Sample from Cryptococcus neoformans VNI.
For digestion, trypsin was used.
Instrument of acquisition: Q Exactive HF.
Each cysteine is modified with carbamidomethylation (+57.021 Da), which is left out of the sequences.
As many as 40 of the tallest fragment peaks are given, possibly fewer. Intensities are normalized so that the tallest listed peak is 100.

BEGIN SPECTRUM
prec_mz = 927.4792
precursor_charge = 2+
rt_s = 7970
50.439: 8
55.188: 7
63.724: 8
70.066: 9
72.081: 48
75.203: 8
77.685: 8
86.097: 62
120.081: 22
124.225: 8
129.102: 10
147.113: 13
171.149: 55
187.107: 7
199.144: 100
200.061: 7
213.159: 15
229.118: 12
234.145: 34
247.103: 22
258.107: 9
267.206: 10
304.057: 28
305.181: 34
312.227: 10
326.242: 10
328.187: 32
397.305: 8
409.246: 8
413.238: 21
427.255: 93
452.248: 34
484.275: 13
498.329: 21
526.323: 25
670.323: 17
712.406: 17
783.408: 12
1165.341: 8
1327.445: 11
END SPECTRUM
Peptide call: VVLDVGCGTGILSMFASK
Confidence: secure
Chemical formula: C81H136N20O25S2; Precursor error: +0.6 ppm; Backbone bonds with an ion: 10 of 17; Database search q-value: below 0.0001; Protein match: type I protein arginine methyltransferase (CNAG_03863, T2BQU2); Species: Cryptococcus neoformans; Precursor neutral mass: 1852.944 Da
Matched peaks: 72.081 -> immonium V, 86.097 -> immonium L/I, 120.081 -> immonium F, 129.102 -> y1-H2O, 147.113 -> y1, 171.149 -> a2, 199.144 -> b2, 213.159 -> internal VL, 229.118 -> internal LD, 234.145 -> y2, 305.181 -> y3, 312.227 -> b3, 328.187 -> internal VLD, 409.246 -> b4-H2O, 427.255 -> b4, 452.248 -> y4, 498.329 -> a5, 526.323 -> b5, 670.323 -> y6, 783.408 -> y7